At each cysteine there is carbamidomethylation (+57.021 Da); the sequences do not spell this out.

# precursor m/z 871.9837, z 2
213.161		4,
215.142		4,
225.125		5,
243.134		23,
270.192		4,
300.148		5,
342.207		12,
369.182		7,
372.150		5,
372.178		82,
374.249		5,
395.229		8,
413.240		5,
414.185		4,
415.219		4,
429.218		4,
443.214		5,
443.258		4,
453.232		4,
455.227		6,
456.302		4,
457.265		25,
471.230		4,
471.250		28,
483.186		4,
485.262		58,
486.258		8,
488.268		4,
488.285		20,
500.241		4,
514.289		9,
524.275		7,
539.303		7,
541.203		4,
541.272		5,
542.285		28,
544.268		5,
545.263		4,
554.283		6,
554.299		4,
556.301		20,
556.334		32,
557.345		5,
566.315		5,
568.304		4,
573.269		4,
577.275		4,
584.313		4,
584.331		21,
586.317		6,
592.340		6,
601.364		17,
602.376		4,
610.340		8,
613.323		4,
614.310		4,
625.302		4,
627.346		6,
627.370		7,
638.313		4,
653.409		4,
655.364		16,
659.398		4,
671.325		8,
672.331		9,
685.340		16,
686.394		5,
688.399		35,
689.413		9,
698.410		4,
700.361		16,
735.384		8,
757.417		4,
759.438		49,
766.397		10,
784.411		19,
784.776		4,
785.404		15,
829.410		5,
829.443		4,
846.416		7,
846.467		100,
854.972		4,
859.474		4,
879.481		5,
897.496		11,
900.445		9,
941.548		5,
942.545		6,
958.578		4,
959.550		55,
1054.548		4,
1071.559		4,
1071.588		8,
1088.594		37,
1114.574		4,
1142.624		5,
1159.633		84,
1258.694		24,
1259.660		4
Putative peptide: LEELVAELSASLNNIK, probability 99%
Mods: none | Formula: C76H131N19O27 | Precursor mass error: +3.8 ppm | Matched intensity: 66% | Cleavages seen: 11 of 15 | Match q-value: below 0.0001 | Precursor neutral mass: 1741.953 Da
Peak identities:
mz,ion
213.161,int(LV)
215.142,a2
225.125,b2-H2O
243.134,b2
372.178,b3
413.240,int(ELVA)
415.219,y8-NH3^2
457.265,a4
471.250,y4-NH3
485.262,b4
488.285,y4
556.334,a5
566.315,b5-H2O
584.331,b5
601.364,y5
627.370,a6
655.364,b6
686.394,y13^2
688.399,y6
759.438,y7
766.397,b7-H2O
784.411,b7
829.443,y8-NH3
846.467,y8
879.481,b8-H2O
897.496,b8
941.548,y9-H2O
942.545,y9-H2O M+1
959.550,y9
1071.559,y10-NH3
1088.594,y10
1159.633,y11
1258.694,y12

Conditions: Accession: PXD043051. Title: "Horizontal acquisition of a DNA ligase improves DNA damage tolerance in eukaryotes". Sample source (organism): Adineta vaga. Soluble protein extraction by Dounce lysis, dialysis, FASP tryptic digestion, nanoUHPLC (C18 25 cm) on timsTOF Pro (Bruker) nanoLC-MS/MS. Conditions of this sample: material: whole animal soluble protein extract. Proteins were cut into peptides with trypsin. Which instrument? timsTOF Pro.